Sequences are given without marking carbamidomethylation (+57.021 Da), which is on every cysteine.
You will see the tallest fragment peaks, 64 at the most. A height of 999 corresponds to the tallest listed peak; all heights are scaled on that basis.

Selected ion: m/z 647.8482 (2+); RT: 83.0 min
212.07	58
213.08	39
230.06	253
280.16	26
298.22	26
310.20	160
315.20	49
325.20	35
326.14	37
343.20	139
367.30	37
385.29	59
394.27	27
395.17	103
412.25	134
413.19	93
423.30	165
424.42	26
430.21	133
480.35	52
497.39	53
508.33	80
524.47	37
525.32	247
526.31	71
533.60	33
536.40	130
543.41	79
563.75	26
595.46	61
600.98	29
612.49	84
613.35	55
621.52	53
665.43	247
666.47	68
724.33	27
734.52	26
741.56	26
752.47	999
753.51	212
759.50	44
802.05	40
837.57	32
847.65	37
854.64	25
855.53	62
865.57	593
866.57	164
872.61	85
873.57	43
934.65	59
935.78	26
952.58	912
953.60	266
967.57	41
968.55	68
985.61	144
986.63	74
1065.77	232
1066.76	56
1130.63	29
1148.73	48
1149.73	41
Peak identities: y2 at 310.20; y3 at 423.30; y4 at 536.40; y5 at 665.43; y6 at 752.47; y7 at 865.57; y8 at 952.58; y9 at 1065.77; b2 at 230.06; b3 at 343.20; b4 at 430.21; b5 at 543.41; b7 at 759.50; b8 at 872.61; b9 at 985.61; b10 at 1148.73; y6-H2O at 734.52; y8-H2O at 934.65; b2-H2O at 212.07; b3-H2O at 325.20; b3-NH3 at 326.14; b4-H2O at 412.25; b5-H2O at 525.32; b6-H2O at 612.49; b8-NH3 at 855.53; b9-H2O at 967.57; b9-NH3 at 968.55; b10-H2O at 1130.63; a3 at 315.20; y3 M+1 at 424.42; y5 M+1 at 666.47; y6 M+1 at 753.51; y7 M+1 at 866.57; b8 M+1 at 873.57; y8-H2O M+1 at 935.78; y8 M+1 at 953.60; b9 M+1 at 986.63; y9 M+1 at 1066.76; b10 M+1 at 1149.73
First choice: DNLSLSEIIYK - 0.99
Elemental formula: C58H95N13O20 | Precursor error: +0.2 ppm | Explained intensity: 85% | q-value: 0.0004 | Order taken from the database: D1-N2

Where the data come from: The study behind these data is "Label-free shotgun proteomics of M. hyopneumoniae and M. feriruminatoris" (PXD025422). Organisms in this study: Mesomycoplasma hyopneumoniae 232 and Mycoplasma feriruminatoris. Recorded for this sample: strain: 232; material: cells; medium: Hayflick medium without glucose with 0.5% sodium pyruvate; time: 48 h growth. The peptides result from digestion with trypsin. The instrument in this experiment was LTQ Orbitrap Velos; ions were fragmented by CID. Fragments were measured at unit resolution, so match them within 0.5 m/z.